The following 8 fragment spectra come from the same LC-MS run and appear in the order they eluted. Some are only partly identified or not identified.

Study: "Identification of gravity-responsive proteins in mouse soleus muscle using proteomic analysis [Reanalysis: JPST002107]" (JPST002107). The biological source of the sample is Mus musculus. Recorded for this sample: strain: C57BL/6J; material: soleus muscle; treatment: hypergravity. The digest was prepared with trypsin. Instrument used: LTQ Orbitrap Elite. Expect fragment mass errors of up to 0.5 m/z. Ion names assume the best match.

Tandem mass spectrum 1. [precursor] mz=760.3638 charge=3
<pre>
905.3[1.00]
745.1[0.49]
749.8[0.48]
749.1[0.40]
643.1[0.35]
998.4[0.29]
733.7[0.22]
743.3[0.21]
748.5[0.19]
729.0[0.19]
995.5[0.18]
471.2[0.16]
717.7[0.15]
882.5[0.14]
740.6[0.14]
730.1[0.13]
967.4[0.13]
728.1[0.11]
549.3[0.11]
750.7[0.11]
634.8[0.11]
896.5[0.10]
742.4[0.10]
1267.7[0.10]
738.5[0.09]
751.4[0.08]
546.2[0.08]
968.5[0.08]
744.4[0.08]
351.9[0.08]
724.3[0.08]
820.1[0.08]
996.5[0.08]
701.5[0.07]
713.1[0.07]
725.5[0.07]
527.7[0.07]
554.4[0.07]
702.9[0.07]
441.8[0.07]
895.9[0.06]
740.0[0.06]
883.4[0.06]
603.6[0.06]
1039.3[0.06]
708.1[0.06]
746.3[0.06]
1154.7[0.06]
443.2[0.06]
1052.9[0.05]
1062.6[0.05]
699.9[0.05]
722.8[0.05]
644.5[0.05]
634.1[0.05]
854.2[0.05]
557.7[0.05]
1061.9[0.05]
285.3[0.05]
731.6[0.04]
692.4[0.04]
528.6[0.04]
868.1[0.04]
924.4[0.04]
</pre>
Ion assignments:
mz,ion
546.2,y6
351.9,y7^2
643.1,y13^2
728.1,y15^2
820.1,y17^2
905.3,y19^2
998.4,y21^2
285.3,b3
471.2,b5
738.5,b8
882.5,b10
441.8,b10^2
995.5,b11
924.4,b20^2
1267.7,y13-NH3
883.4,b10+i
996.5,b11+i
Likeliest peptide: GARGEP(+15.99)GPSGLP(+15.99)GP(+15.99)P(+15.99)GERGGP(+15.99)GSR (moderate, 70%); other (very low, 30%)

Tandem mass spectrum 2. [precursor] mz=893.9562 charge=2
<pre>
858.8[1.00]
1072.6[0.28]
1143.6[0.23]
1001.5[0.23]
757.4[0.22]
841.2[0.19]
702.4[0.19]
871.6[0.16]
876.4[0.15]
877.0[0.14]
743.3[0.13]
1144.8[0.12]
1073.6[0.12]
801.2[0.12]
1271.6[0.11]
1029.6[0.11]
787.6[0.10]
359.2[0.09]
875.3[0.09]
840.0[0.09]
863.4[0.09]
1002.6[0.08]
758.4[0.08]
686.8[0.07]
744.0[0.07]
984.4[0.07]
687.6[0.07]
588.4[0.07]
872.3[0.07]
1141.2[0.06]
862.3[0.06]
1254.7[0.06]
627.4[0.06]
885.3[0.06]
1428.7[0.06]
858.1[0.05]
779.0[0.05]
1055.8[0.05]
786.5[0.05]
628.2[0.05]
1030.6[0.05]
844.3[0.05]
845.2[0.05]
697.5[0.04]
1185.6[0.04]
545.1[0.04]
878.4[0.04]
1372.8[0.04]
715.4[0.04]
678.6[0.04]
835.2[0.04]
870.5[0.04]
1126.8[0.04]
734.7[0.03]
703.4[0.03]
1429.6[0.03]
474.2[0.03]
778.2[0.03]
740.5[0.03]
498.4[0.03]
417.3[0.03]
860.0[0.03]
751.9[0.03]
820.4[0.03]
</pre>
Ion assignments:
mz,ion
359.2,y3
474.2,y4
588.4,y5
702.4,y6
1001.5,y8
1072.6,y9
1143.6,y10
1271.6,y11
1372.8,y12
686.8,y12^2
743.3,y13^2
801.2,y14^2
715.4,b7
786.5,b8
1428.7,b13
1254.7,y11-NH3
498.4,b5-H2O
697.5,b7-H2O
703.4,y6+i
1002.6,y8+i
1073.6,y9+i
1144.8,y10+i
1429.6,b13+i
Likeliest peptide: VSDLTQAANK(+57.02)NNDALR (moderate, 75%); other (very low, 25%)

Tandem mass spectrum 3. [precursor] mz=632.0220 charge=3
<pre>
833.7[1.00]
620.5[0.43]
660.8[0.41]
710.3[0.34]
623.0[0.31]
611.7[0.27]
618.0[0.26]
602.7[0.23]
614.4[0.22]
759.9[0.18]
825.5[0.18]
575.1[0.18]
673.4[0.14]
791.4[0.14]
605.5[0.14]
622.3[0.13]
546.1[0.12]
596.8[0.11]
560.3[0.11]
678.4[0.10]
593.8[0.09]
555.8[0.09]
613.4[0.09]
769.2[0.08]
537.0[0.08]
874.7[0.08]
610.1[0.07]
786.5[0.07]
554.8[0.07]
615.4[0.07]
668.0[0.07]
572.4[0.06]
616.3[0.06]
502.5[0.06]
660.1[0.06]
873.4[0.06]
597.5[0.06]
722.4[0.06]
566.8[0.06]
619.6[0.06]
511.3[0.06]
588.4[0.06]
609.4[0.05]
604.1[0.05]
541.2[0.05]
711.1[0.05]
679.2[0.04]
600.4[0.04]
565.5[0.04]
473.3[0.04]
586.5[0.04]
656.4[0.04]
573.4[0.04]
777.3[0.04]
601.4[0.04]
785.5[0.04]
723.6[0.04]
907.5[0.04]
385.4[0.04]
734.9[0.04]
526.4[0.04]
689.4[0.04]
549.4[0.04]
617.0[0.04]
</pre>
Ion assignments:
mz,ion
560.3,y4
673.4,y5
786.5,y6
873.4,y7
833.7,y14^2
678.4,b6
611.7,b11^2
546.1,b10-H2O^2
Likeliest peptide: VQLLHSQNTSLINQK(+43.01)K (moderate, 80%); other (very low, 20%)

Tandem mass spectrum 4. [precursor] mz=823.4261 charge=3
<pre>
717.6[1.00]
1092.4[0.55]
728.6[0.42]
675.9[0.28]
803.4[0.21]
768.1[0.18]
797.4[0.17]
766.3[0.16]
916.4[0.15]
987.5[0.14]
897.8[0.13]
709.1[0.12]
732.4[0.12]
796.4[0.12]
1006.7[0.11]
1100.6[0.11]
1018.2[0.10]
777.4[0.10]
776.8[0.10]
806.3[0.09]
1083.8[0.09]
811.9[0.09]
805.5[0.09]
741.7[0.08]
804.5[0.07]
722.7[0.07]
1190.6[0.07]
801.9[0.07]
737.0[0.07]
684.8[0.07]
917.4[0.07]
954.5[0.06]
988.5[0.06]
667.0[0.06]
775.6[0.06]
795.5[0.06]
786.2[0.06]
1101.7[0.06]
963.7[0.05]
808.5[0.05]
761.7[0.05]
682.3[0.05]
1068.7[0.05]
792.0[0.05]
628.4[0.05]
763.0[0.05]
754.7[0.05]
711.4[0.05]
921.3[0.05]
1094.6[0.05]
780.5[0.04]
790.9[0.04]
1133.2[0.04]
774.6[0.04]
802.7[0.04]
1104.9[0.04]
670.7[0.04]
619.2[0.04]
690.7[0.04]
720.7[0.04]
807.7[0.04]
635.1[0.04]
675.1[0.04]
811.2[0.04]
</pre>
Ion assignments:
mz,ion
803.4,y6
916.4,y7
987.5,y8
1100.6,y9
1092.4,y19^2
728.6,y19^3
766.3,y20^3
777.4,b15^2
897.8,b17^2
675.9,b13-H2O^2
732.4,b14-H2O^2
768.1,b15-H2O^2
804.5,y6+i
917.4,y7+i
988.5,y8+i
1101.7,y9+i
Likeliest peptide: ATLPEADGERQSILAIQNEVE(+57.02)K (very low, 20%); ATLPEADGERQSILAIQNE(+57.02)VEK (very low, 10%); ATLPEADGERQSILAIQNEVEK(+57.02) (very low, 5%); other (moderate, 65%)

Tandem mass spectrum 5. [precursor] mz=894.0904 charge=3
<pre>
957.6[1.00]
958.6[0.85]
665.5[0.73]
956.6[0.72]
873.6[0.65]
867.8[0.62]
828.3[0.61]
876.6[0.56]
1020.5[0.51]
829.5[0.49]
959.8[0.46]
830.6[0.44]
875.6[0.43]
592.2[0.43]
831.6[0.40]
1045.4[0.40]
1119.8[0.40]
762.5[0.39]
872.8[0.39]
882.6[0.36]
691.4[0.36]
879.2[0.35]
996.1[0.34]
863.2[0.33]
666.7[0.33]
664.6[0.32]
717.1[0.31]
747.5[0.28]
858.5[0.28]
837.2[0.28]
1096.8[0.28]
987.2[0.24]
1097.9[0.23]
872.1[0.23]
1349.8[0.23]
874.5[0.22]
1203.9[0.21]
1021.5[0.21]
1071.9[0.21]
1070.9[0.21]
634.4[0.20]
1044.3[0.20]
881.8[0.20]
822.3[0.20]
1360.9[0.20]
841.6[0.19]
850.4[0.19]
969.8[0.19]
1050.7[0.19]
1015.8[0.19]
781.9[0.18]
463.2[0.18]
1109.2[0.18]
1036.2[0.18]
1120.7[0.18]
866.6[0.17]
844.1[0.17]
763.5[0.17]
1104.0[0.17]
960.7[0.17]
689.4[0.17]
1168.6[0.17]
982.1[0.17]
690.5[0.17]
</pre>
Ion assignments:
mz,ion
592.2,y4
691.4,y5
1020.5,y8
1119.8,y9
1349.8,y11
875.6,b7
717.1,b12^2
781.9,b13^2
1045.4,b18^2
1109.2,b19^2
1044.3,y18-H2O^2
858.5,b7-NH3
1036.2,b18-H2O^2
762.5,y6 or b6
1021.5,y8+i
1120.7,y9+i
Likeliest peptide: (+57.02)-KKM(+15.99)DADLSQLQTEVEEAVQEC(+57.02)R (very low, 20%); KK(+57.02)M(+15.99)DADLSQLQTEVEEAVQEC(+57.02)R (very low, 15%); K(+57.02)KM(+15.99)DADLSQLQTEVEEAVQEC(+57.02)R (very low, 15%); KKM(+15.99)DAD(+57.02)LSQLQTEVEEAVQEC(+57.02)R (very low, 10%); other (low, 40%)

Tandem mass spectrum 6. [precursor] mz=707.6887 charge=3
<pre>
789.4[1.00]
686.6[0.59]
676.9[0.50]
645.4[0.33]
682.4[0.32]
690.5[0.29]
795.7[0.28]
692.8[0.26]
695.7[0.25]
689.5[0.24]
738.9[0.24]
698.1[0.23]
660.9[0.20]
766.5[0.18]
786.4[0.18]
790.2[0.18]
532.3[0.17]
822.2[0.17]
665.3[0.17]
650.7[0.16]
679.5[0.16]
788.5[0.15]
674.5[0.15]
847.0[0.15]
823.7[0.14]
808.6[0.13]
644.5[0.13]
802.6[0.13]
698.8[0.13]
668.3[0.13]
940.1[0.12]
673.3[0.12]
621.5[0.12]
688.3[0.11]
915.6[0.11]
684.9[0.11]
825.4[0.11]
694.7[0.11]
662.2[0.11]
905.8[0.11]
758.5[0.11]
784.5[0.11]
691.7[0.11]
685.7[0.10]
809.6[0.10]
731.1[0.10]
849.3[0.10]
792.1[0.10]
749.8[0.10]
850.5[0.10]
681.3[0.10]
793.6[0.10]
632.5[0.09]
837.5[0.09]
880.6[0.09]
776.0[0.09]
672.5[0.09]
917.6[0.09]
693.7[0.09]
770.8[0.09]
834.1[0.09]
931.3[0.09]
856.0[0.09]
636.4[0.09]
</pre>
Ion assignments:
mz,ion
532.3,y4
645.4,y5
758.5,y6
776.0,y12^2
940.1,y15^2
682.4,b11^2
738.9,b12^2
917.6,b15^2
Likeliest peptide: LEQAEKGYEEWLLN(+0.98)EIR (very low, 30%); other (moderate, 70%)

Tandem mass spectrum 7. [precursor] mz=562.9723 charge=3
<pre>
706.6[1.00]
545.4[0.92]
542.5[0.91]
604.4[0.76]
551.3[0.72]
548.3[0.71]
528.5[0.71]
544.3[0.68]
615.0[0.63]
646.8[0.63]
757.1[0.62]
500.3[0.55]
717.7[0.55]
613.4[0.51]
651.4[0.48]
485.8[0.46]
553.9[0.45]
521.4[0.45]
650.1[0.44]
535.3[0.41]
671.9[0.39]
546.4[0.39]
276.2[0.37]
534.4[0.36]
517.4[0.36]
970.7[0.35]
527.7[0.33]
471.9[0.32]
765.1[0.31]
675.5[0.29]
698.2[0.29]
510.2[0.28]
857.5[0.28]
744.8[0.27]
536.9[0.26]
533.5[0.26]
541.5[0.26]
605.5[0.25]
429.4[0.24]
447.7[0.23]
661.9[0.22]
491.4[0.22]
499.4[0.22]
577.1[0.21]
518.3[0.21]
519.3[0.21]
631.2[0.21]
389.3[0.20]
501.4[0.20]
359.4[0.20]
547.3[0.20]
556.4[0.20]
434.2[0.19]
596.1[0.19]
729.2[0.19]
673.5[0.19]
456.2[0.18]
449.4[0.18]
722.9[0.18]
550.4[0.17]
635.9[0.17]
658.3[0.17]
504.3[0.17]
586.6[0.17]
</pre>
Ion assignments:
mz,ion
276.2,y2
389.3,y3
517.4,y4
604.4,y5
717.7,y6
359.4,y6^2
857.5,b7
429.4,b7^2
970.7,b8
485.8,b8^2
542.5,b9^2
650.1,b11^2
706.6,b12^2
757.1,b13^2
499.4,y4-H2O
533.5,b9-H2O^2
605.5,y5+i
Likeliest peptide: (+43.01)-QLDEKEALISQLTR (moderate, 75%); QLDEK(+43.01)EALISQLTR (very low, 10%); other (very low, 15%)
Protein match: Myosin-7 (Myh7, Q91Z83)
Residues: 1290-1303
Taxon: Mus musculus

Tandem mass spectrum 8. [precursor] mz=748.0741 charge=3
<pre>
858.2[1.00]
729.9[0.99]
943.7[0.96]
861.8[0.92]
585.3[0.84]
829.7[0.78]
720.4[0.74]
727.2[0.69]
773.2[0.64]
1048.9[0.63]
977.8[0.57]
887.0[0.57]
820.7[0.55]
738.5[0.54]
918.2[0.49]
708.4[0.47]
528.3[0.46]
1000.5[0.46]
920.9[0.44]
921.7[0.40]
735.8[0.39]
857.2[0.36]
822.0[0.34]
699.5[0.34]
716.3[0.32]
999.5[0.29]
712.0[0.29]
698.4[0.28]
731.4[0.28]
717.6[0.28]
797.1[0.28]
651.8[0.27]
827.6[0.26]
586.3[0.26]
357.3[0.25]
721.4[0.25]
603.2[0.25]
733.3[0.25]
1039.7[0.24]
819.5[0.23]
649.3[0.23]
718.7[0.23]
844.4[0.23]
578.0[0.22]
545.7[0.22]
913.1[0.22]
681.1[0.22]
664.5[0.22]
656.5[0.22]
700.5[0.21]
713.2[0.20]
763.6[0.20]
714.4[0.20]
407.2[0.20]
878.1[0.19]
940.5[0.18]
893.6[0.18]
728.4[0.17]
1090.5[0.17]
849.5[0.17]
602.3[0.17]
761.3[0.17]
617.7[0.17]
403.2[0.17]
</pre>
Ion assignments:
mz,ion
357.3,y3
528.3,y5
585.3,y6
698.4,y7
827.6,y8
940.5,y9
797.1,y15^2
1090.5,b10
545.7,b10^2
602.3,b11^2
651.8,b12^2
708.4,b13^2
773.2,b14^2
829.7,b15^2
858.2,b16^2
943.7,b18^2
1048.9,b20^2
1039.7,y10 or b20-H2O^2
586.3,y6+i
Likeliest peptide: KSDFN(+0.98)GLNNVLVIELGGNPLK (moderate, 75%); KSDFNGLNN(+0.98)VLVIELGGNPLK (very low, 10%); KSDFNGLN(+0.98)NVLVIELGGNPLK (very low, 10%)
Protein match: Decorin (Dcn, P28654)
Residues: 162-182
Taxon: Mus musculus